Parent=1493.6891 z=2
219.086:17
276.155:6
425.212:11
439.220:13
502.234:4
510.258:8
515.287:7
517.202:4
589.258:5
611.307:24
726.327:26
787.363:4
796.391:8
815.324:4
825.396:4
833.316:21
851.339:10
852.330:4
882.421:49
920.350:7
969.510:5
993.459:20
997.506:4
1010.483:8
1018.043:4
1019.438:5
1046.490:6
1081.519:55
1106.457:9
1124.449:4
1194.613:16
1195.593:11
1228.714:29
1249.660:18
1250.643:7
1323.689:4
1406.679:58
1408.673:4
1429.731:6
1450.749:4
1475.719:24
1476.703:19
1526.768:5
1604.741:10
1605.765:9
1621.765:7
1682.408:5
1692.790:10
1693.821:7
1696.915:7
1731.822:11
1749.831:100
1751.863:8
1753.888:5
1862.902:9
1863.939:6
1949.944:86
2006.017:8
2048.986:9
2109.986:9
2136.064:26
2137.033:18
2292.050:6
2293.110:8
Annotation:
  276.155 y2
  439.220 y3
  510.258 y4
  517.202 b6-H2O
  611.307 y5
  726.327 y6
  825.396 y7
  833.316 b9-H2O
  851.339 b9
  882.421 y8
  920.350 b10-H2O
  993.459 y9-NH3
  1010.483 y9
  1019.438 b11-H2O
  1081.519 y10
  1106.457 b12-H2O
  1124.449 b12
  1194.613 y11
  1406.679 y13
  1475.719 y14-H2O
  1476.703 y14-NH3
  1604.741 y15-NH3
  1621.765 y15
  1692.790 y16
  1731.822 y17-H2O
  1749.831 y17
  1862.902 y18
  1949.944 y19
  2048.986 y20
  2136.064 y21
Assignment: GFDGASC[+57.0215]GVSVSIGAQSPDIAQGVDTAYEK
Confidence: 99%
Molecular formula: C126H196N34O48S
Calculated monoisotopic mass: 2985.3662 Da
Mass error: -0.9 ppm
Source protein: S-adenosylmethionine synthase (metK, A0ABY3ZBU8)
Species: Streptomyces rimosus
Residues whose order the peaks leave open: G1-V9, Q16-S17, P18-D19, E29-K30

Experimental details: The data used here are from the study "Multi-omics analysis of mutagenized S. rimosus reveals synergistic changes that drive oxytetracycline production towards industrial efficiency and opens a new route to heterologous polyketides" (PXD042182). Sample from Streptomyces rimosus subsp. rimosus. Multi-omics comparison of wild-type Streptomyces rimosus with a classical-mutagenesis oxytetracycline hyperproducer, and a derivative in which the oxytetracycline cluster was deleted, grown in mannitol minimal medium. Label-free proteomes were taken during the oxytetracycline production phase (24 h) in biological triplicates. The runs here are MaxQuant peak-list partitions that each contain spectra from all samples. Sample details: material: cells. Digestion enzyme: trypsin. Which instrument? Q Exactive HF. The software merged each recognised isotope cluster into one peak at charge 1.